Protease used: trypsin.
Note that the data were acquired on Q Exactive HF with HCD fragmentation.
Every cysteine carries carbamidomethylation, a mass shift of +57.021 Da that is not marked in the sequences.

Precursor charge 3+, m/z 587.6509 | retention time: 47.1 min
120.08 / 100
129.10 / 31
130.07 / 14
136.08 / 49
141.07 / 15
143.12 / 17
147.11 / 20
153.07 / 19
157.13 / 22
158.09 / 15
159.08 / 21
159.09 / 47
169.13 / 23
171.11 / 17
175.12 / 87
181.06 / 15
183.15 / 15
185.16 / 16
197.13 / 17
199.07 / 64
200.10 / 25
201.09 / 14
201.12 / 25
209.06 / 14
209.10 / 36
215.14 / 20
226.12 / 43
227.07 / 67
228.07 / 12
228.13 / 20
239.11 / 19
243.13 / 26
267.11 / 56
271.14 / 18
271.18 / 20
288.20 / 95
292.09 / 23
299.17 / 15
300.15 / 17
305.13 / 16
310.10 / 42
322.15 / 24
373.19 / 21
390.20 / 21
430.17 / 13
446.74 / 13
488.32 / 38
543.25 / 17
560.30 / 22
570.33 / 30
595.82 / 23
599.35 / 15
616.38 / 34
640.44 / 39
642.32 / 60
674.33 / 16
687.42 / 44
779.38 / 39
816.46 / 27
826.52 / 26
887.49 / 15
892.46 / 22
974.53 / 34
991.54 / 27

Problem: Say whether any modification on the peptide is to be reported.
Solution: None.

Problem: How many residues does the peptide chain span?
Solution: Peptide length = 16 residues.

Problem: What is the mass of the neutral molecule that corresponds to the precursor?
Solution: That works out to 1759.931 Da: (m/z − 1.00728) × 3.

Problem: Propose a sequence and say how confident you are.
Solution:
1. LGMPQFLSAEAQSLLR - high

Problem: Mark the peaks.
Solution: y1+ 175.12; y2+ 288.20; y4+ 488.32; y5+ 616.38; y6+ 687.42; y7+ 816.46; y9+ 974.53; b2+ 171.11; b6+ 674.33; y1-NH3+ 158.09; y2-NH3+ 271.18; y5-NH3+ 599.35; a2+ 143.12; int. PQF 373.19; F immonium 120.08

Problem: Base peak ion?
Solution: The ion at m/z 120.08 is F immonium, corresponding to the immonium ion of phenylalanine.